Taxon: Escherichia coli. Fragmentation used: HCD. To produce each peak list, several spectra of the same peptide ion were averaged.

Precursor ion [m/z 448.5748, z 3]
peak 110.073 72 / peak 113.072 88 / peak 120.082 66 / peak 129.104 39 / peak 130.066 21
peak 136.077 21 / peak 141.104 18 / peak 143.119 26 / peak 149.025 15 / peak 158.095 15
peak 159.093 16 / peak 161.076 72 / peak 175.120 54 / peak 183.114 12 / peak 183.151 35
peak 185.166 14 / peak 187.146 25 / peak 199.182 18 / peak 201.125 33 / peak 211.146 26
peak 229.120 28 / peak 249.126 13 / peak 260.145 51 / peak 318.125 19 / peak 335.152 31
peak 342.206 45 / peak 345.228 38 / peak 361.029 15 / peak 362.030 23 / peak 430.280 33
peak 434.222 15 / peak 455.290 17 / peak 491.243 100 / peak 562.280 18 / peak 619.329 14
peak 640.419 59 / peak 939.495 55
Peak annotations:
175.12: y1 +R
335.15: y2 +C(cam)
434.22: y3 +V
491.24: y4 +G
562.28: y5 +A
229.12: b2 +ID
342.21: b3 +I
455.29: b4 +L
158.10: y1-NH3
318.13: y2-NH3
201.13: a2
Proposed sequence: IDILVNNAGVC(cam)R [very high, 99%]
Modifications: carbamidomethylation on C11; Formula: C56H98N18O18S; Matched intensity: 30%; Species: Escherichia coli; Stretches of unproven order: I1-D2, V5-N7